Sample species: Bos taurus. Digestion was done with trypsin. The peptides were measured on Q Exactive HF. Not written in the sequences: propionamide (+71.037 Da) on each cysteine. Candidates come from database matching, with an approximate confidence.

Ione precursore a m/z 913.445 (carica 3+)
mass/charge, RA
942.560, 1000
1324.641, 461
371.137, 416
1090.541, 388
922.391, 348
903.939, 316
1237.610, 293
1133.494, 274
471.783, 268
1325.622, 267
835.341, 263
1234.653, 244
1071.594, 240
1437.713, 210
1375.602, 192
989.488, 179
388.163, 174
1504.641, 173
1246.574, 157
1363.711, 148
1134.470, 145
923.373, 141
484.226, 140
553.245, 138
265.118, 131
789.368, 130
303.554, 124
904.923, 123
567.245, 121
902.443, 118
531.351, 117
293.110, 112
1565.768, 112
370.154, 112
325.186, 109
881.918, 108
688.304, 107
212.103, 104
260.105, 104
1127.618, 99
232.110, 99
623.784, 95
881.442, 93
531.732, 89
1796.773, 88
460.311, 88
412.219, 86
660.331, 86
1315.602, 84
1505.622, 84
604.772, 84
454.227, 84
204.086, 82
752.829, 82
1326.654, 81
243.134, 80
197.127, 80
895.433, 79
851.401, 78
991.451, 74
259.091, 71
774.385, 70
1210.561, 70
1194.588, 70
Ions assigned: 460.31 y4; 531.35 y5; 942.56 y9; 471.78 y9 2+; 1071.59 y10; 1234.65 y11; 1363.71 y12; 922.39 b8; 1133.49 b10; 567.25 b10 2+; 1246.57 b11; 623.78 b11 2+; 1375.60 b12; 688.30 b12 2+; 1504.64 b13; 752.83 b13 2+; 1796.77 b15; 1325.62 y23-NH3 2+; 325.19 internal-PNL; 412.22 internal-SPNL; 454.23 internal-PNLE
Candidate peptides:
1) AAYDREESPNLEEYEPNTVASLLK 90%
Molecular formula: C119H184N30O44; Monoisotopic mass: 2737.3083 Da; Cleavages seen: 9 of 23; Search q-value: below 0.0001; Residues whose order the peaks leave open: A1-S8, P9-N10, P16-V19, S21-K24